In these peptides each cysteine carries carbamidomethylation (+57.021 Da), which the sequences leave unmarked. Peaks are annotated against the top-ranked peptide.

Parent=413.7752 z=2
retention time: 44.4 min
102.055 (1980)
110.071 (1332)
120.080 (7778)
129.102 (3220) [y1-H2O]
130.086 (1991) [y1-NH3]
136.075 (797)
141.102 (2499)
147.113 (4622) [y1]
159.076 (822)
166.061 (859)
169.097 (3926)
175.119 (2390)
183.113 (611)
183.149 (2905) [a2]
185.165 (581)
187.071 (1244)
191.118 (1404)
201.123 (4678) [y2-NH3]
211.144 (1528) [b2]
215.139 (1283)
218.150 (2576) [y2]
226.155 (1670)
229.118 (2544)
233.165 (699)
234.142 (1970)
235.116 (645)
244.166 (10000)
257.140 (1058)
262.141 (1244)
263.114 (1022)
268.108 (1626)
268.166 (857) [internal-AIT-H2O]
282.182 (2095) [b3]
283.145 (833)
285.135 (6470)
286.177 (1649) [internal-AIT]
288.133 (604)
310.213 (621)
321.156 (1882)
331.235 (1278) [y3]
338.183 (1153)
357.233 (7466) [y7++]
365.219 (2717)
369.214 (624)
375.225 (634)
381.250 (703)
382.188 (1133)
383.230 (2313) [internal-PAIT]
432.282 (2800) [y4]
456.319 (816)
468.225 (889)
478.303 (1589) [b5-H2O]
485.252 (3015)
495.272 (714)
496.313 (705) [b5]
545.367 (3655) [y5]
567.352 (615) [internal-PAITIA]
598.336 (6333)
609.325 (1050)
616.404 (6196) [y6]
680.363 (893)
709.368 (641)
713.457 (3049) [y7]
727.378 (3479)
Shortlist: {"IPAITIAK": "99%"}
Modified residues: none | Molecular formula: C39H71N9O10 | Monoisotopic mass: 825.5324 Da | Explained intensity: 40% | Precursor neutral mass: 825.536 Da

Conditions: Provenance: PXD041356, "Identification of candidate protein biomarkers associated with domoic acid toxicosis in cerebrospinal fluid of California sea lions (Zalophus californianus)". Biological source: Zalophus californianus. For digestion, trypsin was used. Instrument = Orbitrap Fusion Lumos.